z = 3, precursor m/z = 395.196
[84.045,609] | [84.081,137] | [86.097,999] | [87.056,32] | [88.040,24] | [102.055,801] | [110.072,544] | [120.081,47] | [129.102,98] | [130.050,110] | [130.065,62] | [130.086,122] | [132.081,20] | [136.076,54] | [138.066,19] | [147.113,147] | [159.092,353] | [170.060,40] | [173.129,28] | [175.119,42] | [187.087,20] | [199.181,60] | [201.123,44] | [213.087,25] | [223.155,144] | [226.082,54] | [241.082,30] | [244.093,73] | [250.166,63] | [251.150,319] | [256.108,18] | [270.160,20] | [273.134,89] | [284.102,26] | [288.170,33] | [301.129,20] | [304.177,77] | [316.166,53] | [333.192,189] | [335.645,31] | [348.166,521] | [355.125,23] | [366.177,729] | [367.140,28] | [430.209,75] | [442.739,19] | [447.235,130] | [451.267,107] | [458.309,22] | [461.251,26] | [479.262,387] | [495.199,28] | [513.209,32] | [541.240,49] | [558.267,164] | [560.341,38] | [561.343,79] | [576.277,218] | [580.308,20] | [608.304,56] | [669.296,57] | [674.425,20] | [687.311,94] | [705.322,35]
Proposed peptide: HLDLEENWK
Conf.: 0.99
PTMs: none; Molecular formula: C53H78N14O17; Matched intensity: 85%; Backbone bonds with an ion: 7 of 8; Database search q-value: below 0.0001; Residues the ladder does not order: H1-L2
Peak labels:
[84.045,609] [Imm-E-H2O] | [84.081,137] [Imm-K-NH3] | [86.097,999] [Imm-L/I] | [87.056,32] [Imm-N] | [88.040,24] [Imm-D] | [102.055,801] [Imm-E] | [110.072,544] [Imm-H] | [120.081,47] [unassigned] | [129.102,98] [y1-H2O] | [130.050,110] [unassigned] | [130.065,62] [unassigned] | [130.086,122] [y1-NH3] | [132.081,20] [unassigned] | [136.076,54] [unassigned] | [138.066,19] [unassigned] | [147.113,147] [y1] | [159.092,353] [Imm-W] | [170.060,40] [unassigned] | [173.129,28] [unassigned] | [175.119,42] [unassigned] | [187.087,20] [unassigned] | [199.181,60] [unassigned] | [201.123,44] [unassigned] | [213.087,25] [unassigned] | [223.155,144] [a2] | [226.082,54] [int(EN-H2O)] | [241.082,30] [unassigned] | [244.093,73] [int(EN)] | [250.166,63] [unassigned] | [251.150,319] [b2] | [256.108,18] [unassigned] | [270.160,20] [unassigned] | [273.134,89] [int(NW-CO)] | [284.102,26] [unassigned] | [288.170,33] [unassigned] | [301.129,20] [int(NW)] | [304.177,77] [unassigned] | [316.166,53] [y2-NH3] | [333.192,189] [y2] | [335.645,31] [unassigned] | [348.166,521] [b3-H2O] | [355.125,23] [unassigned] | [366.177,729] [b3] | [367.140,28] [unassigned] | [430.209,75] [y3-NH3] | [442.739,19] [unassigned] | [447.235,130] [y3] | [451.267,107] [a4] | [458.309,22] [unassigned] | [461.251,26] [b4-H2O] | [479.262,387] [b4] | [495.199,28] [unassigned] | [513.209,32] [unassigned] | [541.240,49] [unassigned] | [558.267,164] [y4-H2O] | [560.341,38] [unassigned] | [561.343,79] [unassigned] | [576.277,218] [y4] | [580.308,20] [a5] | [608.304,56] [b5] | [669.296,57] [unassigned] | [674.425,20] [unassigned] | [687.311,94] [y5-H2O] | [705.322,35] [y5]

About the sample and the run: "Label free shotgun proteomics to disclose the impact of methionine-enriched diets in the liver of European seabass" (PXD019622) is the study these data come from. This sample is of Dicentrarchus labrax origin. The sample: material: liver; time: 85 days of feeding. Peptides were produced with trypsin as the protease. Run on Q Exactive.